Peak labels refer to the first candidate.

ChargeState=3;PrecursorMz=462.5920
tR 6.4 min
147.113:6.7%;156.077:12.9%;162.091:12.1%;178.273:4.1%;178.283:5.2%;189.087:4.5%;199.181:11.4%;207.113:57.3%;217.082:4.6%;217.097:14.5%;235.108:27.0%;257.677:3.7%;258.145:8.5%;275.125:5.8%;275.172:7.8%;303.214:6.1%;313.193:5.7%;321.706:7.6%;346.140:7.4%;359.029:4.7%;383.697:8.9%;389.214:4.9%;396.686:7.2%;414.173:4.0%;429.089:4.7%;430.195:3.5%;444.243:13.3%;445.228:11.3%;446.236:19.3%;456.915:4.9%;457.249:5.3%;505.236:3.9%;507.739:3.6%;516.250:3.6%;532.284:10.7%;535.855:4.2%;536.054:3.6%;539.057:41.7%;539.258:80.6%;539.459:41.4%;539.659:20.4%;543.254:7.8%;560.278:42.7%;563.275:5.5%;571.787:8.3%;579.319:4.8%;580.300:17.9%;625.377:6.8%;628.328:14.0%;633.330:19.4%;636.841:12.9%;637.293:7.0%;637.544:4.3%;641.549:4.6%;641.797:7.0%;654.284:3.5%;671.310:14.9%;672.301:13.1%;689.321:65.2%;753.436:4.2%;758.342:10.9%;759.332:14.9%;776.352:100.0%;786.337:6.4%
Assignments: 147.113 y1; 303.214 y2; 532.284 y4; 633.330 y5; 445.228 y7++; 580.300 y9++; 636.841 y10++; 625.377 b5; 313.193 b5++; 753.436 b6; 571.787 y9-NH3++; 628.328 y10-NH3++; 199.181 a2; 456.915 precursor-NH3+++; 457.249 precursor-NH3+++ isotope
Leading candidate: LIRNQQTNDRK (99%)
PTMs: none
Calculated mass: 1384.7535 Da
Backbone bonds with an ion: 8 of 10
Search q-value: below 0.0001
Protein match: Pre-mRNA-splicing factor CWC22 homolog (CWC22, Q9HCG8)
Location: 733-743
Organism: Homo sapiens
Neutral mass: 1384.754 Da
Probable second peptide in the scan: FSENGNQK (2+, m/z 462.21): 235.108 b2; 275.172 y2; 389.214 y3; 446.236 y4; 560.278 y5; 689.321 y6; 776.352 y7

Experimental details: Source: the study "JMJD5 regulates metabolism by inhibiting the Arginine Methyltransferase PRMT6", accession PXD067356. The study's record names Homo sapiens and Mus musculus. The sample: genotype: JMJD5 wild type. Protein digestion was performed with trypsin. MS instrument: Orbitrap Fusion Lumos | fragmentation: HCD.